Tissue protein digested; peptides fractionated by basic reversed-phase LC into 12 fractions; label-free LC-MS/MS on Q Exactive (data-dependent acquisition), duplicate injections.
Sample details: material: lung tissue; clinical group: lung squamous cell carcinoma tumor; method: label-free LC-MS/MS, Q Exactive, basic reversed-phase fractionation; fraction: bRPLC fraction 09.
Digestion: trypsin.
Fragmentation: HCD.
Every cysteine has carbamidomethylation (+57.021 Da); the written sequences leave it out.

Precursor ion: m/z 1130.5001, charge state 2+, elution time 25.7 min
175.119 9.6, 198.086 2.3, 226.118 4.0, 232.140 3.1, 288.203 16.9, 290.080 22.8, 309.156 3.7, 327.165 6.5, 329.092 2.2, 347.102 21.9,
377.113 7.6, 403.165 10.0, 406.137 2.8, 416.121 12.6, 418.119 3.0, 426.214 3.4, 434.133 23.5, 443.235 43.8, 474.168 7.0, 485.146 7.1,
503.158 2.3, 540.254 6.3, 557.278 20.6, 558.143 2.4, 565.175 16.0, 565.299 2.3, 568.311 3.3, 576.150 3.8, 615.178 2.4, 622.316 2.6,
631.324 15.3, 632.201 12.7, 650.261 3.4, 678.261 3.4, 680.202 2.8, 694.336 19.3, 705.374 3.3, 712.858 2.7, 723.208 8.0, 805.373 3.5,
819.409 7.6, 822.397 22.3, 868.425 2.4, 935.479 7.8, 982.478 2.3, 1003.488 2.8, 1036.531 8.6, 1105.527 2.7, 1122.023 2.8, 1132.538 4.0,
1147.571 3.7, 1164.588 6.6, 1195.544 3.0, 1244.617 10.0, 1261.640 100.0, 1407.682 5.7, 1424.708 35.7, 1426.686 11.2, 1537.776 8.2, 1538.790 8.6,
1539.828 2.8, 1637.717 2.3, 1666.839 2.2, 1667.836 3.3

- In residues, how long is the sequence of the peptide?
  19 amino acid residues.

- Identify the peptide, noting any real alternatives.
  (+43.01)-DMGSCEIYPQTIQHNPNGR (99%)

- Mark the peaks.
  y1 (175.12), int(PQ) (226.12), y2 (232.14), b2 (290.08), int(PQT-H2O) (309.16), int(PQT) (327.17), b3-H2O (329.09), b3 (347.10), int(SCE) (377.11), int(CEI) (403.17), a4 (406.14), b4-H2O (416.12), y4-NH3 (426.21), b4 (434.13), y4 (443.24), y5-NH3 (540.25), y5 (557.28), int(PQTIQ) (568.31), b5-H2O (576.15), y11-H2O^2 (622.32), y11^2 (631.32), y6 (694.34), y12^2 (712.86), b6 (723.21), y7-NH3 (805.37), y7 (822.40), y8 (935.48), y9 (1036.53), y10-NH3 (1147.57), y10 (1164.59), y11-NH3 (1244.62), y11 (1261.64), y12-NH3 (1407.68), y12 (1424.71), y13 (1537.78), y13 M+1 (1538.79), y14 (1666.84), y14 M+1 (1667.84)